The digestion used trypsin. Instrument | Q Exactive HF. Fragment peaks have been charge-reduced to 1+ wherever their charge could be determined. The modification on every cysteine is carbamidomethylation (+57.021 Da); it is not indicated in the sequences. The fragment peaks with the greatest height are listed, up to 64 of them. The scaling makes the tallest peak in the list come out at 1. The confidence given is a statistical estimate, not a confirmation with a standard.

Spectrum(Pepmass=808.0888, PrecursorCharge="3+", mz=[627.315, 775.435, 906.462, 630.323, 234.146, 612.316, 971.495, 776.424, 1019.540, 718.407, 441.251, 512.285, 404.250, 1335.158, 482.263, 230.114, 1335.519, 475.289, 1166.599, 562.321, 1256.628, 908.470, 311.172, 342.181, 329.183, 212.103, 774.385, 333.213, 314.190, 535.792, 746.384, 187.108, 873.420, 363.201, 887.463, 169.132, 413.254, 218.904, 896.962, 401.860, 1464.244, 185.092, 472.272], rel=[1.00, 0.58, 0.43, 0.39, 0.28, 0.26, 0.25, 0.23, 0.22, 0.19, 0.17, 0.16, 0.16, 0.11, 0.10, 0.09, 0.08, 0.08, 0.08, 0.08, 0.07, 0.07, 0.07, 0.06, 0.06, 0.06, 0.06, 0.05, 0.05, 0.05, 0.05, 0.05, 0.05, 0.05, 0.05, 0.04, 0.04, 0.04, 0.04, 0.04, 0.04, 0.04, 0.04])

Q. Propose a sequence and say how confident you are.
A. QTVLGMPPFVADFLMGGVSAAVSK, probability 0.99

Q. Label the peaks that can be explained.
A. 187.108 [internal VS], 212.103 [b2-H2O], 230.114 [b2], 234.146 [y2], 311.172 [b3-H2O], 329.183 [b3], 333.213 [y3], 342.181 [internal PPF], 404.250 [y4], 441.251 [internal PPFV], 475.289 [y5], 482.263 [b5-NH3], 512.285 [internal PPFVA], 562.321 [y6], 612.316 [b6-H2O], 627.315 [internal PPFVAD], 630.323 [b6], 718.407 [y8], 775.435 [y9], 896.962 [y18++], 906.462 [y10], 971.495 [b9], 1019.540 [y11], 1256.628 [b12]

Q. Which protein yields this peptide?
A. ADP/ATP translocase (BJF96_g4084, A0A2J8CXR0), residues 6 to 29.